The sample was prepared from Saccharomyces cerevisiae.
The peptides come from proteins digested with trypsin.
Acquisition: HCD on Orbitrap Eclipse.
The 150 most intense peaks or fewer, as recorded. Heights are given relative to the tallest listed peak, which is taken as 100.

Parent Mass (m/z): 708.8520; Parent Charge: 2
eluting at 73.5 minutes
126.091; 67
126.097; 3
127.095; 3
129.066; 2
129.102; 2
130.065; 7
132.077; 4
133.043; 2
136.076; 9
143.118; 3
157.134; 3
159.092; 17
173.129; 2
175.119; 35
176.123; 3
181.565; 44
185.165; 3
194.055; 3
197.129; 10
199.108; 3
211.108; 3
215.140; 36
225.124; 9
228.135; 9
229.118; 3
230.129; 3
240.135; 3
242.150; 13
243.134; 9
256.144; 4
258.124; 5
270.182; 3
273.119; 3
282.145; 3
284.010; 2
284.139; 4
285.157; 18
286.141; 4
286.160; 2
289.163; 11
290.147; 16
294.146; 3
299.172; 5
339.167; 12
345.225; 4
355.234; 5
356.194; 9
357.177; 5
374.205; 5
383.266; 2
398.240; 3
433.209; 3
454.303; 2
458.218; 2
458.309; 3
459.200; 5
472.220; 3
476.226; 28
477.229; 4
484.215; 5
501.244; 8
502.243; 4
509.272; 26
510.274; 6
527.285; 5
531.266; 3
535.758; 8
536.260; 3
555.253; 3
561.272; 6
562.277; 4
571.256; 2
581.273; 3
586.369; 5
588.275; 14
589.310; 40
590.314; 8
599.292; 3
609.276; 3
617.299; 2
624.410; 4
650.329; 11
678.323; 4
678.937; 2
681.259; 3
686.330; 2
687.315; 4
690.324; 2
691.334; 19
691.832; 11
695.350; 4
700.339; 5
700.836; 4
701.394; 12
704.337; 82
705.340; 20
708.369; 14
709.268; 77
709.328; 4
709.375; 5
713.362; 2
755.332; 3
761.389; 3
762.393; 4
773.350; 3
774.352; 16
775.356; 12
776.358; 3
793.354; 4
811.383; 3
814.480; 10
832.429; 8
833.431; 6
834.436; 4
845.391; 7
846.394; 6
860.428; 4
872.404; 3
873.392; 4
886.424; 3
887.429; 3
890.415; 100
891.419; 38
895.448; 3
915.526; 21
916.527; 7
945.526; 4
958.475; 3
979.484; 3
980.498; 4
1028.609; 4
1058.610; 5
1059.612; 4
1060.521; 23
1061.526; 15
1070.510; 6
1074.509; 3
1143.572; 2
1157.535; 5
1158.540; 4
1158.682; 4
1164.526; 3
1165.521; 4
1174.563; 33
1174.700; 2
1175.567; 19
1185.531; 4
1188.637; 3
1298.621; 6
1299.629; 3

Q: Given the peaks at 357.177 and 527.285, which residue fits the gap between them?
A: The match is lysine (K) with acetylation: gap 170.108, residue mass 170.106.

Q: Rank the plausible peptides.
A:
#1 ELNK[+42.0106]WDLWDR	99%

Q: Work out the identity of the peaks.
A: 126.091 [immonium K(ac)-NH3]; 127.095 [immonium K(ac)-NH3 iso1]; 143.118 [immonium K(ac)]; 159.092 [immonium W]; 175.119 [y1]; 176.123 [y1 iso1]; 215.140 [a2]; 225.124 [b2-H2O]; 228.135 [int. LN]; 229.118 [int. DL]; 243.134 [b2]; 273.119 [y2-NH3]; 285.157 [int. NK[+42.0106]]; 286.160 [int. NK[+42.0106] iso1]; 290.147 [y2]; 339.167 [b3-H2O]; 357.177 [b3]; 398.240 [int. LNK[+42.0106]]; 458.218 [y3-H2O]; 459.200 [y3-NH3]; 472.220 [int. K[+42.0106]WD]; 476.226 [y3]; 477.229 [y3 iso1]; 509.272 [b4-H2O]; 510.274 [b4-H2O iso1]; 527.285 [b4]; 589.310 [y4]; 590.314 [y4 iso1]; 686.330 [y5-H2O]; 687.315 [y5-NH3]; 695.350 [b5-H2O]; 700.339 [precursor-NH3^2+]; 700.836 [precursor-NH3^2+ iso1]; 704.337 [y5]; 705.340 [y5 iso1]; 713.362 [b5]; 872.404 [y6-H2O]; 873.392 [y6-NH3]; 890.415 [y6]; 891.419 [y6 iso1]; 1060.521 [y7]; 1061.526 [y7 iso1]; 1157.535 [y8-NH3]; 1158.540 [y8-NH3 iso1]; 1174.563 [y8]; 1175.567 [y8 iso1]

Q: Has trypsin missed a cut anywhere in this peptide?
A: Zero missed sites.

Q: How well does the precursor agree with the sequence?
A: The m/z should be 708.8490 in theory, so the error is +4.3 ppm.

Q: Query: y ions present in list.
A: y1, y2, y3, y4, y5, y6, y7 and y8.

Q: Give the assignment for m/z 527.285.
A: m/z: 527.285 | Ion: b4 | Description: the first 4 residues (ELNK), charge 1+